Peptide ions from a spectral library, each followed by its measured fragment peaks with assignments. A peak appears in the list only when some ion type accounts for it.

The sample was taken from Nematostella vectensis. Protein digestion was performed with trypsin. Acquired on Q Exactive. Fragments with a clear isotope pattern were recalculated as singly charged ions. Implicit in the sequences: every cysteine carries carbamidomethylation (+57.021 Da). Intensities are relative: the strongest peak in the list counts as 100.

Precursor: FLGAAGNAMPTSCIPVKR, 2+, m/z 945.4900
175.119	8	y1
200.103	2	internal GAA
233.165	7	a2
242.150	2	internal LGA
243.108	3	internal AGN
261.160	5	b2
303.214	2	y2
313.187	1	internal LGAA
314.145	2	internal AAGN
318.180	12	b3
361.223	4	a4
389.219	4	b4
432.260	4	a5
460.254	3	b5
499.335	22	y4
586.302	3	y10-NH3++
612.422	1	y5
614.293	5	b7-NH3
631.321	2	b7
685.333	8	b8-NH3
702.356	5	b8
772.449	2	y6
815.404	7	y16++
833.396	2	b9
859.481	3	y7
936.485	2	parent-H2O++
960.529	3	y8
1057.581	100	y9
1188.619	26	y10
1259.655	14	y11
1373.699	9	y12
1413.697	1	y13-NH3
1430.720	24	y13
1501.761	17	y14
1629.819	2	y16
1889.969	67	parent
Match confidence: 0.99

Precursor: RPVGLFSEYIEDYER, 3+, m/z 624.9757
136.076	87	Imm-Y
171.113	2	internal GL
175.119	26	y1
199.071	6	internal SE-H2O
207.113	2	internal FS-CO
217.081	7	internal SE
235.107	4	internal FS
249.160	12	internal YI-CO
277.153	5	internal YI
304.162	4	y2
410.252	4	b4
434.739	9	b8-H2O++
467.225	36	y3
495.340	5	a5
523.336	21	b5
525.273	4	b9++
582.252	35	y4
642.409	8	a6
670.403	20	b6
693.284	8	y5-H2O
711.292	99	y5
739.423	11	b7-H2O
757.437	11	b7
824.378	58	y6
858.482	12	a8
886.476	100	b8
987.437	29	y7
1021.543	10	a9
1049.541	47	b9
1203.517	5	y9
Match confidence: 0.99

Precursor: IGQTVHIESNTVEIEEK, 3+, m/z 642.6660
143.118	5	a2
147.113	25	y1
171.113	16	b2
258.145	16	y2-H2O
276.155	25	y2
287.134	3	internal GQT
338.182	8	internal TVH
387.188	14	y3-H2O
405.198	9	y3
518.283	16	y4
629.317	12	y5-H2O
636.345	16	b6
647.323	40	y5
705.845	5	y12-NH3++
746.388	22	y6
814.411	5	y14++
847.439	11	y7
1048.517	13	y9
1177.555	19	y10
1290.641	20	y11
1427.698	31	y12
1738.838	34	y15-NH3
1794.880	56	y16-H2O
1812.891	100	y16
Match confidence: 0.99

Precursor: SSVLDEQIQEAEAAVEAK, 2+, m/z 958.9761
143.118	8	internal AV-CO
147.113	14	y1
171.113	7	internal AV
175.071	8	b2
185.165	7	internal VL-CO
187.108	6	internal SV
201.087	6	internal EA
201.123	8	y2-NH3
213.160	7	internal VL
217.082	7	internal DE-CO
218.150	24	y2
229.117	15	internal LD
240.098	7	internal EQ-H2O
242.150	8	internal QI
245.076	11	internal DE
256.129	94	b3-H2O
258.108	13	internal EQ
274.139	50	b3
328.187	11	internal VLD
329.145	6	internal QEA
329.182	29	y3-H2O
347.192	31	y3
353.181	9	internal EQI-H2O
358.161	10	internal LDE
371.193	10	internal EQI
373.136	19	internal DEQ
387.224	16	b4
446.261	33	y4
484.237	14	b5-H2O
486.219	21	internal LDEQ
502.252	15	b5
517.298	32	y5
588.336	37	y6
613.280	14	b6-H2O
631.292	9	b6
699.343	10	y13-H2O++
717.379	28	y7
741.344	9	b7-H2O
742.332	19	b7-NH3
759.351	21	b7
788.416	47	y8
872.432	19	b8
917.459	51	y9
1027.507	7	y10-H2O
1028.489	44	y10-NH3
1045.515	100	y10
1158.598	75	y11
1269.627	20	y12-NH3
1286.658	41	y12
1415.701	38	y13
1530.727	65	y14
1643.802	16	y15
Match confidence: 0.99

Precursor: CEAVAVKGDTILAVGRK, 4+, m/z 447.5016
129.102	45	y1-H2O
130.086	9	y1-NH3
133.043	9	a1
147.113	16	y1
172.109	6	y3-NH3++
230.155	7	y4++
262.086	13	a2
265.674	12	y5++
290.080	22	b2
322.214	7	y6++
360.235	34	y3
361.117	30	b3
384.234	3	internal AVGR
402.196	9	internal KGDT
432.192	6	a4
459.304	40	y4
460.186	14	b4
507.234	6	b10-H2O++
516.245	3	b10++
530.341	100	y5
531.222	12	b5
579.353	7	y11++
612.280	2	b6-H2O
628.883	2	y12++
630.288	7	b6
643.423	45	y6
664.406	3	y13++
1013.469	4	b10-H2O
1029.602	2	y10
1031.476	8	b10
Match confidence: 0.99